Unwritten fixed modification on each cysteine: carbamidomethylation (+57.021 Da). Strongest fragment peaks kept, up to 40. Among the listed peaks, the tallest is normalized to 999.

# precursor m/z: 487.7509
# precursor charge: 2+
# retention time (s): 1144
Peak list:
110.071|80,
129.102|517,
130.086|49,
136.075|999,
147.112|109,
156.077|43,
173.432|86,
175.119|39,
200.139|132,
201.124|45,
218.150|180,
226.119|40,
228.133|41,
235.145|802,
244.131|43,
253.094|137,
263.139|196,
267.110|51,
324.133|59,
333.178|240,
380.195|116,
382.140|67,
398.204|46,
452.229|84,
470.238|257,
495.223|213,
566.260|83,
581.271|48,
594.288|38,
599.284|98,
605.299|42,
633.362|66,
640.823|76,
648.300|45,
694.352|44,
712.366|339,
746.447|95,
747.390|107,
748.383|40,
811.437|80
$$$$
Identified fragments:
imm. H	110.07
y1-H2O	129.10
y1-NH3	130.09
imm. Y	136.08
y1	147.11
y2-H2O	200.14
y2-NH3	201.12
y2	218.15
a2	235.15
int HN[Deamidated]	253.09
b2	263.14
int EH	267.11
int HN[Deamidated]A	324.13
y3	333.18
int LEH	380.20
int EHN[Deamidated]	382.14
y4-H2O	452.23
y4	470.24
int LEHN[Deamidated]	495.22
y5-H2O	581.27
y5	599.28
y6-H2O	694.35
y6	712.37
y7	811.44
Best candidate: YVLEHN[Deamidated]AK
Est. probability: 0.99
Modifications: deamidation on N6
Chemical formula: C44H67N11O14
Matched intensity: 84%
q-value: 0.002
Source protein: Phosphoglycerate kinase (pgk, Q8RFN7)
Organism: Fusobacterium nucleatum
Order not fixed by the main ion series: none

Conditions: Sample source (organism): Fusobacterium nucleatum subsp. nucleatum ATCC 23726. The sample: strain: ATCC 23726. The enzyme used for digestion was trypsin. Acquired on Orbitrap Fusion with HCD.